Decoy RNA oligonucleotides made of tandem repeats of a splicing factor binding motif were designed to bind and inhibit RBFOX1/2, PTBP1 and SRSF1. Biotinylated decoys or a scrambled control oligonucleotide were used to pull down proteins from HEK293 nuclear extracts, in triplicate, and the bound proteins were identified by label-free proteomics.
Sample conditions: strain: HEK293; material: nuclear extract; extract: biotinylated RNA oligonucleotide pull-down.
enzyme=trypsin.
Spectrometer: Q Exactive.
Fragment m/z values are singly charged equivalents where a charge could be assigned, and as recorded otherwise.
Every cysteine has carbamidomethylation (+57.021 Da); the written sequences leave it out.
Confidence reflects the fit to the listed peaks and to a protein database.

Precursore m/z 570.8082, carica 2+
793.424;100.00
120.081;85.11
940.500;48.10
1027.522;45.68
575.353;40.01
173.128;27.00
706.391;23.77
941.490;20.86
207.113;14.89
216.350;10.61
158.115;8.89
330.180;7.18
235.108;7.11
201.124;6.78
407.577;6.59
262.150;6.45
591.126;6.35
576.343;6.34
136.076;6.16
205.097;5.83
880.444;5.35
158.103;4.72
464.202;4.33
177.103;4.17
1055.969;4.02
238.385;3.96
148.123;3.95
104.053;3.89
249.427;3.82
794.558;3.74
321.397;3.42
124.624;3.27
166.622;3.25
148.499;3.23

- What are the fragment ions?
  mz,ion
262.150,y2 +SR
575.353,y5 +SLL
706.391,y6 +M
793.424,y7 +S
940.500,y8 +F
1027.522,y9 +S
201.124,b2 +LS
330.180,b3-H2O
173.128,a2
207.113,internal SF-CO
235.108,internal SF
104.053,Imm-M
120.081,Imm-F

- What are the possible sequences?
  LSFSMSLLSR (confident)

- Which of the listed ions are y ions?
  y2, y5, y6, y7, y8 and y9.

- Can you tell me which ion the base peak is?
  m/z 793.424 is labelled y7, which refers to the last 7 residues (SMSLLSR), charge 1+.